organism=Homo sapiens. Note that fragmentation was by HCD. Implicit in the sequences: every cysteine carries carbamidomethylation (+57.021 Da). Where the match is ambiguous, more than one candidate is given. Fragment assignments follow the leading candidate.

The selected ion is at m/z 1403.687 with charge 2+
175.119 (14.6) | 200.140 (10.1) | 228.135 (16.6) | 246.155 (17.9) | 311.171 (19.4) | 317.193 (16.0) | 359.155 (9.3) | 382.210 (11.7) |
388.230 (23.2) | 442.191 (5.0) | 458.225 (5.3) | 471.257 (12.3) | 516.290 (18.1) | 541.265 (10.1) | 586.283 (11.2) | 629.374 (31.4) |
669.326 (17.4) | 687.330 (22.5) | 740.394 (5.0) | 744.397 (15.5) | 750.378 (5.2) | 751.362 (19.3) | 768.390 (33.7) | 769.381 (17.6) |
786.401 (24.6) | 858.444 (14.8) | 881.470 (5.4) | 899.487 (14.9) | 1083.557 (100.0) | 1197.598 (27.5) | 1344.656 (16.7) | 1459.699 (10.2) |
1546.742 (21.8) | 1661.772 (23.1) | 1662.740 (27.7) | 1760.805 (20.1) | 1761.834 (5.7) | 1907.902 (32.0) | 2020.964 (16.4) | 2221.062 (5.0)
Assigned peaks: y_1 +R = 175.119 | y_2 +A = 246.155 | y_3 +A = 317.193 | y_4 +A = 388.230 | y_5 +Q = 516.290 | y_6 +L = 629.374 | y_7 +D = 744.397 | y_8 +N = 858.444 | y_10 +PQ = 1083.557 | y_11 +N = 1197.598 | y_12 +F = 1344.656 | y_13 +D = 1459.699 | y_14 +S = 1546.742 | y_15 +D = 1661.772 | y_16 +V = 1760.805 | y_17 +F = 1907.902 | y_18 +I = 2020.964 | b_2 +NL = 228.135 | b_5 +TAA = 471.257 | b_6 +D = 586.283 | b_7 +T = 687.330 | b_8 +V = 786.401 | b_9 +I = 899.487 | b_3-H2O = 311.171 | b_4-H2O = 382.210 | b_7-H2O = 669.326 | b_8-H2O = 768.390 | b_8-NH3 = 769.381 | b_9-H2O = 881.470 | a_2 = 200.140 | internal TAAD = 359.155
Best hit: NLTAADTVIFVDSDFNPQNDLQAAAR (confidence 0.99)
Theoretical neutral mass: 2805.3570 Da
Matched intensity: 88%
Cleavages seen: 21 of 25
Source protein: Chromodomain-helicase-DNA-binding protein 1-like (CHD1L, Q86WJ1)
Location: 429-454
Protein's organism: Homo sapiens